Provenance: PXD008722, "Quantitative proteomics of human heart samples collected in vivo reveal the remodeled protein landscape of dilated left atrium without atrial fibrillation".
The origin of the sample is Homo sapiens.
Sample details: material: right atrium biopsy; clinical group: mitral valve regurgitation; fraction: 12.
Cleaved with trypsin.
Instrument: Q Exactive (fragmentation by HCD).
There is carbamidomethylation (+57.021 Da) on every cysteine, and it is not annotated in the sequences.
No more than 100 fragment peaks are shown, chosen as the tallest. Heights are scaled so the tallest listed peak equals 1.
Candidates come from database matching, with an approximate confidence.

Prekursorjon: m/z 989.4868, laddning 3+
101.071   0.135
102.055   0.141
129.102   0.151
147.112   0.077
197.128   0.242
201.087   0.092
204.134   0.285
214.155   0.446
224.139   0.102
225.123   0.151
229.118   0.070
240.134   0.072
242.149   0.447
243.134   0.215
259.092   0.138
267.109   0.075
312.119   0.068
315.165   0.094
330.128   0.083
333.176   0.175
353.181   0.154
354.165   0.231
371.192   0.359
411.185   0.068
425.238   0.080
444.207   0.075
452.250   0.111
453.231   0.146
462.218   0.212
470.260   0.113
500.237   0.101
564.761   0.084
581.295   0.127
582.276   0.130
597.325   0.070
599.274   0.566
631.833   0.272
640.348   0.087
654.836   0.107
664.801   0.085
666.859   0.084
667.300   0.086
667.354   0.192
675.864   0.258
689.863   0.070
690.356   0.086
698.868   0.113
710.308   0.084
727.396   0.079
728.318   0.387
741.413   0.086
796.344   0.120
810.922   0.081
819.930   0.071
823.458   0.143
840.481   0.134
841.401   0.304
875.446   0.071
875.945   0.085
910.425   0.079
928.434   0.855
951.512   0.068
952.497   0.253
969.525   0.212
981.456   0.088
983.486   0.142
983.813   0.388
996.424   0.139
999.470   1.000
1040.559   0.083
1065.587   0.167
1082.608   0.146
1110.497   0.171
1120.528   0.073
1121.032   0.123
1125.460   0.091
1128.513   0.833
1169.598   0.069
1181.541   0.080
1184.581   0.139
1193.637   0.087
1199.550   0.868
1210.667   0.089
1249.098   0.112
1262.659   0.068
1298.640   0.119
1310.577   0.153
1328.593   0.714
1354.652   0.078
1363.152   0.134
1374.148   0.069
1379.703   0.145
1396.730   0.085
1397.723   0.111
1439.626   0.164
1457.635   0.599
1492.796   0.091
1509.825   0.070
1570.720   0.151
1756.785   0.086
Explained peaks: 147.112: y1; 204.134: y2; 333.176: y3; 462.218: y4; 599.274: y5; 728.318: y6; 841.401: y7; 928.434: y8; 999.470: y9; 500.237: y9(2+); 1128.513: y10; 564.761: y10(2+); 1199.550: y11; 1328.593: y12; 664.801: y12(2+); 1457.635: y13; 1570.720: y14; 1756.785: y16; 1120.528: y20(2+); 1249.098: y22(2+); 1298.640: y23(2+); 1363.152: y24(2+); 242.149: b2; 371.192: b3; 470.260: b4; 727.396: b6; 840.481: b7; 969.525: b8; 1082.608: b9; 1210.667: b10; 1396.730: b12; 698.868: b12(2+); 1509.825: b13; 819.930: b14(2+); 1184.581: b21(2+); 129.102: y1-H2O; 315.165: y3-H2O; 444.207: y4-H2O; 710.308: y6-H2O; 910.425: y8-H2O; 981.456: y9-H2O; 1110.497: y10-H2O; 1181.541: y11-H2O; 1310.577: y12-H2O; 1439.626: y13-H2O; 1354.652: y24-NH3(2+); 224.139: b2-H2O; 225.123: b2-NH3; 353.181: b3-H2O; 354.165: b3-NH3; 452.250: b4-H2O; 453.231: b4-NH3; 581.295: b5-H2O; 582.276: b5-NH3; 823.458: b7-NH3; 951.512: b8-H2O; 952.497: b8-NH3; 1065.587: b9-NH3; 1193.637: b10-NH3; 597.325: b10-NH3(2+); 654.836: b11-NH3(2+); 1379.703: b12-NH3; 689.863: b12-H2O(2+); 690.356: b12-NH3(2+); 1492.796: b13-NH3; 810.922: b14-H2O(2+); 875.446: b15-H2O(2+); 875.945: b15-NH3(2+); 101.071: a1; 214.155: a2; 983.486: prec-H2O(3+); 983.813: prec-NH3(3+); 201.087: int(EA); 229.118: int(EV); 243.134: int(LE); 259.092: int(EE); 267.109: int(EH); 312.119: int(EEA-H2O); 330.128: int(EEA); 102.055: imm(E); 1121.032: y20(2+) iso1; 1397.723: b12 iso1
Best candidate: QLEVEKLELQS[Formyl]ALEEAEASLEHEEGK
Assignment confidence: 0.90
PTMs: formylation on S11 | Elemental formula: C126H204N32O50 | Calculated monoisotopic mass: 2965.4404 Da | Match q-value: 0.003 | Source protein: Myosin-6 (MYH6, P13533) | Position in protein: 1534-1559 | Observed mass: 2965.439 Da